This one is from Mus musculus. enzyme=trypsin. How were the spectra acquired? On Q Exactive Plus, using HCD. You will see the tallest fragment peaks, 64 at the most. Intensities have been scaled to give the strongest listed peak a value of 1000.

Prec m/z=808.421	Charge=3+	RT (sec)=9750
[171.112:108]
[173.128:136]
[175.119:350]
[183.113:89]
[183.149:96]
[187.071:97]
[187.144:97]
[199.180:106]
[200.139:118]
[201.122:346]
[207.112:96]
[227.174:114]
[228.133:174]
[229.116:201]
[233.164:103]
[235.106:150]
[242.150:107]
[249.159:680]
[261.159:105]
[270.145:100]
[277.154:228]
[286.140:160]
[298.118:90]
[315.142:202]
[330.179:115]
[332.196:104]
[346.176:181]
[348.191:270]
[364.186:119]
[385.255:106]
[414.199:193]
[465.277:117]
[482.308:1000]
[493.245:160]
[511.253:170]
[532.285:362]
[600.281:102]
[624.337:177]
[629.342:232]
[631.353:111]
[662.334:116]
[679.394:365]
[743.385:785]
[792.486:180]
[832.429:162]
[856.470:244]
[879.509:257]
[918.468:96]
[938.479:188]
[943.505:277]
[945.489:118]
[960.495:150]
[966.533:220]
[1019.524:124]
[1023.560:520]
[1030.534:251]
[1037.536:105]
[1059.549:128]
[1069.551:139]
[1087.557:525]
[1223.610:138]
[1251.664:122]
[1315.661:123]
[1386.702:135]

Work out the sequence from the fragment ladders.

The precursor sits at m/z 808.421 with charge 3+, so the neutral mass is 2422.241 Da.

Series: y; read from: C-terminus; start: water plus a proton (19.018):
y1 175.119: +156.101 = R
y3 385.255: +210.136 = possibly L/I + P
y4 482.308: +97.053 = P
y5 629.342: +147.034 = M(+15.99)
y6 743.385: +114.043 = N
y7 856.470: +113.085 = L/I
y8 943.505: +87.035 = S
y9 1030.534: +87.029 = S
y10 1087.557: +57.023 = G
y12 1315.661: +228.104 = possibly D + L/I, or E + V, or M + P, or N + N
y13 1386.702: +71.041 = A
Step from the final y ion to the whole peptide (MH+): 1036.55 = an unassigned stretch

b ladder, read from the N-terminal end, beginning with a proton (1.007):
b2 277.154: +276.147 = possibly L/I + Y
b3 364.186: +87.032 = S
b4 511.253: +147.067 = F
b5 624.337: +113.084 = L/I
b7 938.479: +314.142 = possibly Q + W
b8 1037.536: +99.057 = V
b ion 1223.610: +186.074 = possibly W, or A + D, or E + G

From b 1223.610, y 1315.661 and the neutral mass: 115.02 = D
From b 1223.610, y 1087.557 and the neutral mass: 113.09 = L/I

These steps get as far as {276.147}SFL{314.142}VADLGSSLNM(ox)P{210.136}R, leaving the gaps open. Mass does not tell L from I, so L stands for either.

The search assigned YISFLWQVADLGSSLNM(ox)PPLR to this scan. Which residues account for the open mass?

276.147 Da is YI, whose residues add up to 276.147.
314.142 Da is WQ, whose residues add up to 314.138.
210.136 Da is PL, whose residues add up to 210.137.
Calculated mass 2422.236 Da; observed 2422.241 Da.

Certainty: confident
Identified fragments:
171.11: VA internal
173.13: IS-CO internal
175.12: y1
183.11: IS-H2O internal
187.07: AD internal
200.14: QV-CO internal
201.12: IS internal
207.11: SF-CO internal
228.13: QV internal
229.12: DL internal
233.16: FL-CO internal
235.11: SF internal
249.16: a2
261.16: FL internal
277.15: b2
286.14: VAD internal
330.18: ISF-H2O internal
346.18: b3-H2O
348.19: ISF internal
364.19: b3
385.26: y3
414.20: QVAD internal
465.28: y4-NH3
482.31: y4
493.25: b4-H2O
511.25: b4
624.34: b5
629.34: y5
743.39: y6
856.47: y7
938.48: b7
943.51: y8
966.53: y9-CH4SO
1019.52: b8-H2O
1023.56: y10-CH4SO
1030.53: y9
1037.54: b8
1069.55: y10-H2O
1087.56: y10
1223.61: b10
1251.66: y12-CH4SO
1315.66: y12
1386.70: y13